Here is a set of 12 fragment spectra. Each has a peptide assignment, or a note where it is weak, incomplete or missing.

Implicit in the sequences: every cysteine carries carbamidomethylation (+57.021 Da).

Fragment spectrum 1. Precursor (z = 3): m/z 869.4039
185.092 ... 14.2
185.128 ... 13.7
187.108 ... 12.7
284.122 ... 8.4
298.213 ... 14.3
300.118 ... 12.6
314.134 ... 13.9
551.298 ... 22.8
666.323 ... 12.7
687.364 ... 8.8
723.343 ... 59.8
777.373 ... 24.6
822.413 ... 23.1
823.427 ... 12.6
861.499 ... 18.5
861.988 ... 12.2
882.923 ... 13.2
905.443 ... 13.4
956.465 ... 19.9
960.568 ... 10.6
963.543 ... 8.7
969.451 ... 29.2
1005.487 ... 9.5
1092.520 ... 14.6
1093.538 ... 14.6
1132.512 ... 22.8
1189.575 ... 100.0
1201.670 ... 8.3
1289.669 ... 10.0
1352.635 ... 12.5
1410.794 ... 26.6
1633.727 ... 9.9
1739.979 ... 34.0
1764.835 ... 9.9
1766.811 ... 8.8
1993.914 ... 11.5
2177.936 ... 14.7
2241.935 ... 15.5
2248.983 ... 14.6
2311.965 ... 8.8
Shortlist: no peptide assigned
Neutral mass: 2605.190 Da

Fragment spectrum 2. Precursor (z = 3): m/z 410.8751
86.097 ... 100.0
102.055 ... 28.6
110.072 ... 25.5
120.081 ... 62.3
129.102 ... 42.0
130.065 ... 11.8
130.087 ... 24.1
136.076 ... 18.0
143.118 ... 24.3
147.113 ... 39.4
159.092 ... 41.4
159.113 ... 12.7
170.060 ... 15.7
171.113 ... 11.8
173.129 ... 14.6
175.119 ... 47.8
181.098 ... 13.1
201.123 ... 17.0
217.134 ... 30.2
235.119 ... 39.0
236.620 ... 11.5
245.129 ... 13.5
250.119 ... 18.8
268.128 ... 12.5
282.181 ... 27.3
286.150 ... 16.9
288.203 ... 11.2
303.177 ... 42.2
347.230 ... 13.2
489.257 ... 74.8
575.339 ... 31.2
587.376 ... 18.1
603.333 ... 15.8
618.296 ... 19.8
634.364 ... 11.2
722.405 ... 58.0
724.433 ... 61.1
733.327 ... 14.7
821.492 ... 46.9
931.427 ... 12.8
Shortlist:
- LSVPTS[Formyl]EWQR (prob. 90%)
Error: -0.5 ppm
Explained intensity: 42%
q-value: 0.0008
Neutral mass: 1229.603 Da
Residues the ladder does not order: L1-S2, P4-T5
Ion assignments: immonium L/I at 86.097, immonium E at 102.055, immonium W at 159.092, a2 at 173.129, y1 at 175.119, b2 at 201.123, y3-NH3^2 at 236.620, y3^2 at 245.129, b3-H2O at 282.181, y2-NH3 at 286.150, y2 at 303.177, y3 at 489.257, y4 at 618.296, y5 at 733.327, y7 at 931.427

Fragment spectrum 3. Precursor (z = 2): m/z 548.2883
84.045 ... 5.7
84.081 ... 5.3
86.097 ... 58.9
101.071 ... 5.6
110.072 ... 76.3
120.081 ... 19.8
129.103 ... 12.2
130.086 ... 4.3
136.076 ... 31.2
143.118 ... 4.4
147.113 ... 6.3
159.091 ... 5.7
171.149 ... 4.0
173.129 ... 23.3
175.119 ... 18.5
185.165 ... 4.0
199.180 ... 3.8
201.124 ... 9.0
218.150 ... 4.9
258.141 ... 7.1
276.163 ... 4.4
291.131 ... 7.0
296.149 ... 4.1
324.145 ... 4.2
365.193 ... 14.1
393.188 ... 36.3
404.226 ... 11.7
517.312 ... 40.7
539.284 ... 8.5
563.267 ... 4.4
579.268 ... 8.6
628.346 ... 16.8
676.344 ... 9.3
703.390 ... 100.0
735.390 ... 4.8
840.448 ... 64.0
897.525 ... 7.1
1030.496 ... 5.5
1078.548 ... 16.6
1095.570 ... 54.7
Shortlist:
- [Formyl]-NLHWLQTR (prob. 85%)
Error: -0.1 ppm
Explained intensity: 71%
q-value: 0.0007
Source protein: AMP-dependent synthetase/ligase domain-containing protein (SMACR_03238, A0A8S8ZUA7)
Taxon: Sordaria macrospora
Neutral mass: 1094.562 Da
Residues the ladder does not order: N1-L2
Ion assignments: immonium Q-NH3 at 84.045, immonium L/I at 86.097, immonium Q at 101.071, immonium H at 110.072, immonium W at 159.091, y1 at 175.119, y2 at 276.163, HW-CO internal at 296.149, HW internal at 324.145, a3 at 365.193, b3 at 393.188, y3 at 404.226, y4 at 517.312, precursor-H2O^2 at 539.284, b4 at 579.268, y5 at 703.390, y6 at 840.448, precursor at 1095.570

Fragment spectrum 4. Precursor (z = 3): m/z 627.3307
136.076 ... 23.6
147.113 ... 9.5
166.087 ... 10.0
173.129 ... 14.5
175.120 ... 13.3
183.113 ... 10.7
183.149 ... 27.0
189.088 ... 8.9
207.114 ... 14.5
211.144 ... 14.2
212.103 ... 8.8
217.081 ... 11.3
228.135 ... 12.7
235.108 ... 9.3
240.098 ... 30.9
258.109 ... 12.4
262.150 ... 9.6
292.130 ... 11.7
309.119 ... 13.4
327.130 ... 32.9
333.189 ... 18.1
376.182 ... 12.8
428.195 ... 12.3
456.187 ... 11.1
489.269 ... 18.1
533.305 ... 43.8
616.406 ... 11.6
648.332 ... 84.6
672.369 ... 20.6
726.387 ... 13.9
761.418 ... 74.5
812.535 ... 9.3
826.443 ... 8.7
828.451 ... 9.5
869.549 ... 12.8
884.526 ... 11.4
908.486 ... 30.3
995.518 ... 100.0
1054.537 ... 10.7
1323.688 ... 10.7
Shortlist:
- LNSLGAHQDVELLLNDK selected as M+1 (prob. 60%)
- LN[Deamidated]SLGAHQDVELLLNDK (prob. 20%)
The extra dalton could be deamidation or an isotope peak.
Neutral mass: 1878.970 Da (M+1 peak)
Ion assignments, taking the likeliest candidate: y1 at 147.113, b2 at 228.135, y3 at 376.182, y4 at 489.269, y13^2 at 726.387, y15^2 at 826.443, y11 at 1323.688

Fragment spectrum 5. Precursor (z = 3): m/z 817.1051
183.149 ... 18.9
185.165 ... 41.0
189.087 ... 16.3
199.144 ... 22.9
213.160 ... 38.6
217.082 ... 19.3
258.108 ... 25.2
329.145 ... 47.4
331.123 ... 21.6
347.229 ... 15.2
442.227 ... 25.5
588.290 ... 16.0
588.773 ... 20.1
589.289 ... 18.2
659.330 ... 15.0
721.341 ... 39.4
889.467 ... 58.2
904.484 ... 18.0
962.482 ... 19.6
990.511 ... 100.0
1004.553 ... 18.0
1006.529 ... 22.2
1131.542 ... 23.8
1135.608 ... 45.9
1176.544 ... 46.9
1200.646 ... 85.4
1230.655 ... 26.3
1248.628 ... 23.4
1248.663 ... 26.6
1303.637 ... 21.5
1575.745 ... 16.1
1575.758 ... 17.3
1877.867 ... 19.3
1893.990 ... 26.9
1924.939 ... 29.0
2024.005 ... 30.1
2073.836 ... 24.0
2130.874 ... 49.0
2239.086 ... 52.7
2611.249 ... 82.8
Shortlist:
- GAEAILSHLNKN[Deamidated]PLTGDAAIDLSK (prob. 35%)
- GAEAILSHLNKNPLTGDAAIDLSK selected as M+1 (prob. 30%)
- GAEAILSHLN[Deamidated]KNPLTGDAAIDLSK (prob. 5%)
Neutral mass: 2448.293 Da
Ion assignments, taking the likeliest candidate: b3 at 258.108, b4 at 329.145, y3 at 347.229, b5 at 442.227, y9 at 889.467, y17^2 at 904.484, y10 at 990.511, y19^2 at 1004.553, b10 at 1006.529, y12 at 1200.646

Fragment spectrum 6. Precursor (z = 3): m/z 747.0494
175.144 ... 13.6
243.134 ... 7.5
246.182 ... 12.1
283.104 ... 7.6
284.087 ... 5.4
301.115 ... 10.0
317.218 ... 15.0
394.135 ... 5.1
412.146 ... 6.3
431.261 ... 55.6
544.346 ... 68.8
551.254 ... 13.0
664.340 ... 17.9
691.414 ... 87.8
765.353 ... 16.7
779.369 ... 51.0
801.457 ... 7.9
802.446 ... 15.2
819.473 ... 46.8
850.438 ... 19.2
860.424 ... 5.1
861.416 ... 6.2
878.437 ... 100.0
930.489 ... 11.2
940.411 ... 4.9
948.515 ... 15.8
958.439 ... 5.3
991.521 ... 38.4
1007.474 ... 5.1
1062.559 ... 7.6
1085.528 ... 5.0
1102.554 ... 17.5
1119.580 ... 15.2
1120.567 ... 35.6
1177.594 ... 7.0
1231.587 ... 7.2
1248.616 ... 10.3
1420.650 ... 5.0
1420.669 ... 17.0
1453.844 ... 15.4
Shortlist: unassigned
Neutral mass: 2238.126 Da

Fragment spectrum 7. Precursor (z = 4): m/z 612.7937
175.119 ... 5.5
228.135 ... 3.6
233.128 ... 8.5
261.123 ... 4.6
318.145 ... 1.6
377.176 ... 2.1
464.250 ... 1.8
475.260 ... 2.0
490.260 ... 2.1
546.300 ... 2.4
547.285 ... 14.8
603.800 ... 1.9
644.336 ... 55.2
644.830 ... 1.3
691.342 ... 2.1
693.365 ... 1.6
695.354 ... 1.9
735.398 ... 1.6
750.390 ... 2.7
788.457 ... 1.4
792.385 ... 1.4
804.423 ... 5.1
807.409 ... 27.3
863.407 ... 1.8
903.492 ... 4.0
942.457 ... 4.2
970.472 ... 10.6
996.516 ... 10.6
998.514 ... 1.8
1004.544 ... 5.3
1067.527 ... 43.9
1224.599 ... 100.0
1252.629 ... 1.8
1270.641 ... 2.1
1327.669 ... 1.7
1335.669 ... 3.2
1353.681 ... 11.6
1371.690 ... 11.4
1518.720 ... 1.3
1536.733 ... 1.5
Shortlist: no confident match
Neutral mass: 2447.146 Da

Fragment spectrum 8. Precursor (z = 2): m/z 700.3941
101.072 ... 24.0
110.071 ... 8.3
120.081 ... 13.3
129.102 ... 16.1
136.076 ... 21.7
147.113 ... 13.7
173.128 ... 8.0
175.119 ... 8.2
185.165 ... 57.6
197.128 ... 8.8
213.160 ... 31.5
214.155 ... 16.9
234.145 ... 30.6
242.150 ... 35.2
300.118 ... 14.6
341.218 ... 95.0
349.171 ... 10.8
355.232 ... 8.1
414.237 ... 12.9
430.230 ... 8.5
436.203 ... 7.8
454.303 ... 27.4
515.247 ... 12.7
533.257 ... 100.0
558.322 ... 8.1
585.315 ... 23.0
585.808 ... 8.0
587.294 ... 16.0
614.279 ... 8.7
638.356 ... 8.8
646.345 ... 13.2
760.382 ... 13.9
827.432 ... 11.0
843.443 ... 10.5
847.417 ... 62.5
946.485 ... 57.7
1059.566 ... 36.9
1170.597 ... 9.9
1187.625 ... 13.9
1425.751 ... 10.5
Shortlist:
- VIQLVSNLPSN[Deamidated]SK (prob. 99%)
Error: +1.3 ppm
Explained intensity: 83%
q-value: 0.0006
Source protein: Linoleate diol synthase (SMACR_09193, A0A8S9A3N1)
Taxon: Sordaria macrospora
Neutral mass: 1398.774 Da
Residues the ladder does not order: V1-I2
Ion assignments: immonium Q at 101.072, y1-H2O at 129.102, y1 at 147.113, a2 at 185.165, b2 at 213.160, IQ-CO internal at 214.155, y2 at 234.145, IQ internal at 242.150, PSN[Deamidated] internal at 300.118, b3 at 341.218, y3 at 349.171, IQL internal at 355.232, LVSN internal at 414.237, y4 at 436.203, b4 at 454.303, y5-H2O at 515.247, y5 at 533.257, y11-H2O^2 at 585.315, y11-NH3^2 at 585.808, y6 at 646.345, y7 at 760.382, y8 at 847.417, y9 at 946.485, y10 at 1059.566, y11-NH3 at 1170.597, y11 at 1187.625

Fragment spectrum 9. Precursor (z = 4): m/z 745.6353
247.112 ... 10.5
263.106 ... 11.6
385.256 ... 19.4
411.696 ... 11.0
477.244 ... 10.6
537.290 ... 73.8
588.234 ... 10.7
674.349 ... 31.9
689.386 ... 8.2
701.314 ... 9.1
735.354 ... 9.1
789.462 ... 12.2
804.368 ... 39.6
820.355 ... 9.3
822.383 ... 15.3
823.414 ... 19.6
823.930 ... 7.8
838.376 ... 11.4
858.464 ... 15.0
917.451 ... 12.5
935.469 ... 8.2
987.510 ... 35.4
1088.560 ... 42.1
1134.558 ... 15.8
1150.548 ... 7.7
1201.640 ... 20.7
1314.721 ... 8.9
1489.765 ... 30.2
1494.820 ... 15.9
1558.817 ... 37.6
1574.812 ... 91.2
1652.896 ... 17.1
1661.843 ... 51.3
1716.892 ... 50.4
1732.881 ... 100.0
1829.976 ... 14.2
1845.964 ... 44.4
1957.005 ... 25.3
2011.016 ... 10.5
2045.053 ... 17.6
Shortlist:
- VM[Oxidation]LGFGNSLAQIASPM[Dioxidation]LLTELAHPQHR (prob. 85%)
Error: +0.5 ppm
Explained intensity: 67%
Source protein: Major facilitator superfamily (MFS) profile domain-containing protein (SMACR_08038, A0A8S8ZRH2)
Taxon: Sordaria macrospora
Neutral mass: 2978.512 Da
Residues the ladder does not order: V1-M2, L3-N7, A10-Q11, P15-M16, L21-A22, P24-R27
Ion assignments: b2 at 247.112, y4 at 537.290, y5 at 674.349, b7 at 735.354, b8-H2O at 804.368, b8 at 822.383, y7 at 858.464, b9-H2O at 917.451, b9 at 935.469, y8 at 987.510, y9 at 1088.560, b11 at 1134.558, y10 at 1201.640, y11 at 1314.721, y13 at 1574.812, y14 at 1661.843, y15 at 1732.881, y16 at 1845.964, y17-NH3 at 1957.005, y18 at 2045.053

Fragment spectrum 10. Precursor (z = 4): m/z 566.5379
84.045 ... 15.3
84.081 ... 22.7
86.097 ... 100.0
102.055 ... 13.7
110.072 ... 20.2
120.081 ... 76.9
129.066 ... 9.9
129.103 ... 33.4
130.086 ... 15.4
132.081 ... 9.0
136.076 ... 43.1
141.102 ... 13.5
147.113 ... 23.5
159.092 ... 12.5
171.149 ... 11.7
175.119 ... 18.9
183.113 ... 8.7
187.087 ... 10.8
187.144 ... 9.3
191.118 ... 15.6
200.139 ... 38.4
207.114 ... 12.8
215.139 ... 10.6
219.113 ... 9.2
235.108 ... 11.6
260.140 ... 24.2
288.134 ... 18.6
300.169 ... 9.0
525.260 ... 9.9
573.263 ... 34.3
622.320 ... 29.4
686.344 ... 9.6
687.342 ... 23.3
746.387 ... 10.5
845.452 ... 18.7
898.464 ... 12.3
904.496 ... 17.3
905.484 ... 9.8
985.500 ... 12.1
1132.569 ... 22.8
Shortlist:
- RAESELETSEIDSLHALYAK selected as M+1 (prob. 50%)
- SLDGYSSGGSIHTKIQSAQQAK (prob. 10%)
The fragments do not clearly separate these candidates.
Neutral mass: 2262.122 Da (M+1 peak)
Ion assignments, taking the likeliest candidate: immonium E-H2O at 84.045, immonium K-NH3 at 84.081, immonium L/I at 86.097, immonium E at 102.055, immonium H at 110.072, y1-H2O at 129.103, y1-NH3 at 130.086, immonium Y at 136.076, y1 at 147.113, y2-H2O at 200.139, b5 at 573.263, b6 at 686.344, b6 M+1 at 687.342, y15^2 at 845.452

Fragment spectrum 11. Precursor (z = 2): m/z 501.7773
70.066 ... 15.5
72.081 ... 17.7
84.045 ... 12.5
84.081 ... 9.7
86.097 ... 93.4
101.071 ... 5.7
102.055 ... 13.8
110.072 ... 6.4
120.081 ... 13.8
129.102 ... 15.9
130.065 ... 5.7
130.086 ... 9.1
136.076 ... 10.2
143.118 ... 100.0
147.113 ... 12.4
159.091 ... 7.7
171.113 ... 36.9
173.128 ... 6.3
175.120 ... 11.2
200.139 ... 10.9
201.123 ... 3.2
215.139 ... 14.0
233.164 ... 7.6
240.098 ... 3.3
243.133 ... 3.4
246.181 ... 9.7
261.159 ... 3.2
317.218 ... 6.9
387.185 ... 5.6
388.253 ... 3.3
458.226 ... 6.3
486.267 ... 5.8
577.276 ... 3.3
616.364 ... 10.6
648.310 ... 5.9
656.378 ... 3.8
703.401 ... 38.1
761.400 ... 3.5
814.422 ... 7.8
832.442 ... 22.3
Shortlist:
- GLESIS[Formyl]AAVK (prob. 85%)
Error: +0.7 ppm
Explained intensity: 78%
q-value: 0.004
Source protein: Acetyltransferase component of pyruvate dehydrogenase complex (SMACR_09047, A0A8S8ZK53)
Taxon: Sordaria macrospora
Neutral mass: 1001.540 Da
Residues the ladder does not order: G1-L2, I5-S6
Ion assignments: immonium V at 72.081, immonium E-H2O at 84.045, immonium K-NH3 at 84.081, immonium L/I at 86.097, immonium E at 102.055, y1-H2O at 129.102, y1-NH3 at 130.086, a2 at 143.118, y1 at 147.113, b2 at 171.113, SI-CO internal at 173.128, SI internal at 201.123, LE-CO internal at 215.139, LE internal at 243.133, y2 at 246.181, y3 at 317.218, b4 at 387.185, y4 at 388.253, y6 at 616.364, y7 at 703.401, y8-H2O at 814.422, y8 at 832.442

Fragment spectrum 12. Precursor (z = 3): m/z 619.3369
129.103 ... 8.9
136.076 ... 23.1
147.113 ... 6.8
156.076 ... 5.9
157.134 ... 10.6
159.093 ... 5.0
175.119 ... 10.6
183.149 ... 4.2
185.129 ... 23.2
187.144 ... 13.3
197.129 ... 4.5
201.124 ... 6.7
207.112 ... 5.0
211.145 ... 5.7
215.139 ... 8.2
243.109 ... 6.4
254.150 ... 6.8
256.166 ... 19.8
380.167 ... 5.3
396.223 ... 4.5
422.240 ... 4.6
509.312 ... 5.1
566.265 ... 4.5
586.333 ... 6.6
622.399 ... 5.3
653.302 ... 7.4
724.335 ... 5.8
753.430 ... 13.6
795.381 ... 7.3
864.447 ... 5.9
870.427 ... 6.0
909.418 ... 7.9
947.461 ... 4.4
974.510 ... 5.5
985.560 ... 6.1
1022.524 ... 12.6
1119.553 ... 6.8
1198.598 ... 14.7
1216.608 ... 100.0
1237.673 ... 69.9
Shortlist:
- IAALGTLPPINAASSVHSH (prob. 99%)
Error: -3.4 ppm
Explained intensity: 58%
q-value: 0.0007
Source protein: Uncharacterized protein (SMACR_00532, A0A8S9A110)
Taxon: Sordaria macrospora
Neutral mass: 1854.989 Da
Residues the ladder does not order: I1-A2, L4-L7, P9-I10, S15-V16
Ion assignments: y1 at 156.076, a2 at 157.134, LP-CO internal at 183.149, b2 at 185.129, TL-CO internal at 187.144, TL-H2O internal at 197.129, LP internal at 211.145, TL internal at 215.139, y2 at 243.109, b3 at 256.166, y3 at 380.167, PINA internal at 396.223, PPIN internal at 422.240, b6-H2O at 509.312, y5 at 566.265, b7-H2O at 622.399, y6 at 653.302, y7 at 724.335, y8 at 795.381, y9 at 909.418, y11 at 1119.553, y12-H2O at 1198.598, y12 at 1216.608

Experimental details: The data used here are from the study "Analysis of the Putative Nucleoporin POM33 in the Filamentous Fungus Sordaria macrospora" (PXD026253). In terms of species, the sample is from Sordaria macrospora. Digestion enzyme: trypsin. Acquisition instrument: Q Exactive HF. Where isotope peaks gave a fragment's charge, it was converted to its singly charged m/z.